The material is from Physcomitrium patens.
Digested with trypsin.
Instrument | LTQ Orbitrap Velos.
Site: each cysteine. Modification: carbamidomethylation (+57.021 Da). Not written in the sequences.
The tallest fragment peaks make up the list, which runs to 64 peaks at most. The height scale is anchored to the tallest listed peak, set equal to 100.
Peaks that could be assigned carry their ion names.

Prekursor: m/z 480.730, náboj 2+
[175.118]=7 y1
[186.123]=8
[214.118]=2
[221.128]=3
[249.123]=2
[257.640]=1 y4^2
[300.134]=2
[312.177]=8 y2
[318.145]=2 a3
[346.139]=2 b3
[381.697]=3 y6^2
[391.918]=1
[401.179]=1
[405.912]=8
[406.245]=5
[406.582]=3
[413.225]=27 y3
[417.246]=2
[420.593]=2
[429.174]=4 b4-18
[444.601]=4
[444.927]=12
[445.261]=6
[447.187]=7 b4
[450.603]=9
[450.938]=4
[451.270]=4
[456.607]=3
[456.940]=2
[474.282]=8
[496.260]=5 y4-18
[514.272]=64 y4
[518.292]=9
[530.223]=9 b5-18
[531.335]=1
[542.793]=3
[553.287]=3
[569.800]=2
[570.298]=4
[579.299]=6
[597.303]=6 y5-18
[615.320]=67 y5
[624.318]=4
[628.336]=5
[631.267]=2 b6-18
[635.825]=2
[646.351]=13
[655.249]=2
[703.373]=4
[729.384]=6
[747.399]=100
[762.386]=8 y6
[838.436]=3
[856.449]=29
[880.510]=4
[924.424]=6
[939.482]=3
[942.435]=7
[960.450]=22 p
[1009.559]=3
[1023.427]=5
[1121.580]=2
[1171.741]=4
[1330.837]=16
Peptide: (pyro)-QSFTTTHR [high]
Modifications: cyclisation to pyroglutamate on the N-terminus
Monoisotopic mass: 959.4461 Da
Matched intensity: 42%
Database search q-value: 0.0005
Precursor neutral mass: 959.445 Da
Stretches of unproven order: Q1-S2